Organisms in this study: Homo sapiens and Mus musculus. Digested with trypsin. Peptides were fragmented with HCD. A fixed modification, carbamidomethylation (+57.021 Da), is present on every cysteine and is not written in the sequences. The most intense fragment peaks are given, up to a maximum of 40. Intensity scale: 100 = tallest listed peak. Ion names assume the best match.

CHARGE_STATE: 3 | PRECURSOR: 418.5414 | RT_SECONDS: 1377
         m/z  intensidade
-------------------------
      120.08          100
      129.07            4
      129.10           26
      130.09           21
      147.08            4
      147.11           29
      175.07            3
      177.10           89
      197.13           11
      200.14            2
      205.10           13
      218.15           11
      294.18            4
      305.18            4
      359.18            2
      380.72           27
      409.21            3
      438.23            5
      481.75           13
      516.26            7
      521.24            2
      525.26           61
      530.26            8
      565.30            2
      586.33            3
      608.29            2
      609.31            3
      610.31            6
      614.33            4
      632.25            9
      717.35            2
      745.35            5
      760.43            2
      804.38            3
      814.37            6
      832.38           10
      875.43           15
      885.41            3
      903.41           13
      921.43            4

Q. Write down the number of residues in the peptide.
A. Residue count: 12.

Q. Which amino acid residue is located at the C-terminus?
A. Lysine, K.

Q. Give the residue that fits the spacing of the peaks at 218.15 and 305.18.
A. The observed gap, 87.03, agrees with the residue mass of serine (S), 87.03.

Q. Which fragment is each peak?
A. 147.11 (y1), 218.15 (y2), 305.18 (y3), 760.43 (y7), 380.72 (y7(2+)), 438.23 (y8(2+)), 481.75 (y9(2+)), 525.26 (y10(2+)), 205.10 (b2), 129.10 (y1-H2O), 130.09 (y1-NH3), 200.14 (y2-H2O), 516.26 (y5-NH3), 177.10 (a2), 147.08 (int SS-CO), 175.07 (int SS), 120.08 (imm(F))

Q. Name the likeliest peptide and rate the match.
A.
* GFSSDARDLSAK 99%